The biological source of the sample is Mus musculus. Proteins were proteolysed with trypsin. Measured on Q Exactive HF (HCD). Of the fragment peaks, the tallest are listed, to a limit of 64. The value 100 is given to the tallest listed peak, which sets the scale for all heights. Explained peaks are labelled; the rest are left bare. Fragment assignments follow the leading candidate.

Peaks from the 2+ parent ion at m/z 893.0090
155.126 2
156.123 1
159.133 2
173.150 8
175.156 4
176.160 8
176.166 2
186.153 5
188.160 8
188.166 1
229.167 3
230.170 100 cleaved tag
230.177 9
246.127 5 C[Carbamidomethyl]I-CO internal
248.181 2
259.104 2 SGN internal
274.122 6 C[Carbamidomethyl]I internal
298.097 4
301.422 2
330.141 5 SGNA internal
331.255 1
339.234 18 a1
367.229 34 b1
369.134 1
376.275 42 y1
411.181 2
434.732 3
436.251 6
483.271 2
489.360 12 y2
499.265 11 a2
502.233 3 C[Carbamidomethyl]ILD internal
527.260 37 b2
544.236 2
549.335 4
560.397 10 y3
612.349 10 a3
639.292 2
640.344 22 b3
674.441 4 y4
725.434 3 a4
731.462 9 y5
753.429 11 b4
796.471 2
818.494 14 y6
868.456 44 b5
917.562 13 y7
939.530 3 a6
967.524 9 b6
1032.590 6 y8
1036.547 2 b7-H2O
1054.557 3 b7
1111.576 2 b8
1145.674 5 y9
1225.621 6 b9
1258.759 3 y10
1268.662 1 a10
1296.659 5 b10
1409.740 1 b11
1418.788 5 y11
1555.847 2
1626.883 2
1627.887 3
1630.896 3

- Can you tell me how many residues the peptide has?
  It has 12 residues.

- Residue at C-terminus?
  The residue is lysine (K).

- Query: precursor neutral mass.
  By the relation M = (m/z − 1.00728) × 2, M is 1784.003 Da.

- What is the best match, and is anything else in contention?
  {"[TMT6plex]-HC[Carbamidomethyl]ILDVSGNAIK[TMT6plex]": "high"}

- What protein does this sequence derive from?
  Disks large homolog 2 (Dlg2, Q91XM9), residues 753 to 764; it is shared, with other genes numbering 2.

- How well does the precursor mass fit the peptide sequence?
  Theory gives m/z 893.0083; the error is then +0.8 ppm.

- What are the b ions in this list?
  b1, b2, b3, b4, b5, b6, b7, b8, b9, b10 and b11.